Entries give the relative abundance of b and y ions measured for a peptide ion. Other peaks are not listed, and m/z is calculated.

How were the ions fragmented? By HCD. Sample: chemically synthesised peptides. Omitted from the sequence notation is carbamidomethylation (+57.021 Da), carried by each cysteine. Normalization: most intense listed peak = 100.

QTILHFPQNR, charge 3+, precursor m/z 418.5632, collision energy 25
#1 175.1190 ... 4 "y1"
#2 230.1135 ... 2 "b2"
#3 257.6403 ... 22 "y4²⁺"
#4 289.1619 ... 6 "y2"
#5 297.1739 ... 3 "b5²⁺"
#6 331.1745 ... 11 "y5²⁺"
#7 343.1976 ... 1 "b3"
#8 399.7039 ... 40 "y6²⁺"
#9 417.2205 ... 9 "y3"
#10 419.2345 ... 7 "b7²⁺"
#11 456.2459 ... 53 "y7²⁺"
#12 512.7880 ... 23 "y8²⁺"
#13 514.2732 ... 100 "y4"
#14 563.3118 ... 11 "y9²⁺"
#15 593.3406 ... 3 "b5"
#16 661.3416 ... 35 "y5"
#17 798.4006 ... 5 "y6"
#18 911.4846 ... 1 "y7"

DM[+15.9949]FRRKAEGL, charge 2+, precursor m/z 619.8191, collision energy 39
#1 132.1019 ... 39 "y1"
#2 189.1234 ... 48 "y2"
#3 263.0696 ... 15 "b2"
#4 318.1660 ... 9 "y3"
#5 415.2538 ... 27 "y7²⁺"
#6 425.7213 ... 10 "b6²⁺"
#7 488.7880 ... 57 "y8²⁺"
#8 517.2980 ... 74 "y5"
#9 525.7611 ... 11 "b8²⁺"
#10 554.2719 ... 12 "b9²⁺"
#11 562.3057 ... 100 "y9²⁺"
#12 673.3992 ... 32 "y6"

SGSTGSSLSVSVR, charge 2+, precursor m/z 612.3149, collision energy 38
#1 145.0608 ... 31 "b2"
#2 175.1190 ... 30 "y1"
#3 232.0928 ... 15 "b3"
#4 274.1874 ... 7 "y2"
#5 330.7056 ... 1 "y6²⁺"
#6 333.1405 ... 2 "b4"
#7 361.2194 ... 28 "y3"
#8 390.1619 ... 2 "b5"
#9 460.2878 ... 20 "y4"
#10 477.1940 ... 1 "b6"
#11 547.3198 ... 79 "y5"
#12 660.4039 ... 41 "y6"
#13 747.4359 ... 57 "y7"
#14 834.4680 ... 51 "y8"
#15 891.4894 ... 100 "y9"
#16 992.5371 ... 24 "y10"
#17 1079.5691 ... 5 "y11"
#18 1136.5906 ... 1 "y12"

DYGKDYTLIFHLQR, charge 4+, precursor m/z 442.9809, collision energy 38
#1 175.1190 ... 36 "y1"
#2 277.1639 ... 67 "y4²⁺"
#3 279.0975 ... 19 "b2"
#4 303.1775 ... 23 "y2"
#5 336.1190 ... 2 "b3"
#6 350.6981 ... 35 "y5²⁺"
#7 407.2401 ... 17 "y6²⁺"
#8 416.2616 ... 65 "y3"
#9 463.7822 ... 6 "y7²⁺"
#10 464.2140 ... 8 "b4"
#11 514.3060 ... 3 "y8²⁺"
#12 532.2682 ... 2 "b13³⁺"
#13 553.3205 ... 73 "y4"
#14 579.2409 ... 5 "b5"
#15 653.3511 ... 2 "y10²⁺"
#16 700.3889 ... 100 "y5"
#17 742.3043 ... 2 "b6"
#18 813.4730 ... 39 "y6"
#19 926.5571 ... 13 "y7"
#20 1027.6047 ... 8 "y8"

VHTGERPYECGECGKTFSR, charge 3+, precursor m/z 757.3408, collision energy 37
#1 175.1190 ... 13 "y1"
#2 237.1346 ... 69 "b2"
#3 510.2671 ... 7 "y4"
#4 601.2581 ... 7 "y10²⁺"
#5 695.3835 ... 13 "y6"
#6 795.8374 ... 8 "y13²⁺"
#7 855.4141 ... 19 "y7"
#8 873.8879 ... 6 "y14²⁺"
#9 966.9200 ... 38 "y16²⁺"
#10 1017.4438 ... 100 "y17²⁺"
#11 1041.4781 ... 9 "y9"
#12 1201.5089 ... 17 "y10"
#13 1330.5514 ... 9 "y11"
#14 1590.6675 ... 13 "y13"

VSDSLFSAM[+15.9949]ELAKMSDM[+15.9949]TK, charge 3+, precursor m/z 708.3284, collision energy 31
#1 147.1128 ... 31 "y1"
#2 187.1077 ... 51 "b2"
#3 248.1605 ... 11 "y2"
#4 389.1667 ... 23 "b4"
#5 395.1959 ... 15 "y3"
#6 502.2508 ... 11 "b5"
#7 658.7984 ... 9 "y11²⁺"
#8 694.3170 ... 36 "y12²⁺"
#9 728.2953 ... 31 "y6"
#10 737.8329 ... 79 "y13²⁺"
#11 811.3671 ... 100 "y14²⁺"
#12 856.3903 ... 19 "y7"
#13 867.9092 ... 25 "y15²⁺"
#14 911.4252 ... 11 "y16²⁺"
#15 927.4274 ... 26 "y8"
#16 968.9387 ... 32 "y17²⁺"
#17 1012.4547 ... 36 "y18²⁺"
#18 1040.5115 ... 15 "y9"

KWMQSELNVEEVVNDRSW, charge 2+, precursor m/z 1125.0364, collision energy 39
#1 292.1292 ... 16 "y2"
#2 315.1815 ... 21 "b2"
#3 446.2220 ... 15 "b3"
#4 448.2303 ... 100 "y3"
#5 563.2573 ... 21 "y4"
#6 677.3002 ... 31 "y5"
#7 776.3686 ... 30 "y6"
#8 875.4370 ... 48 "y7"
#9 1004.4796 ... 37 "y8"
#10 1133.5222 ... 42 "y9"
#11 1232.5906 ... 15 "y10"
#12 1346.6335 ... 26 "y11"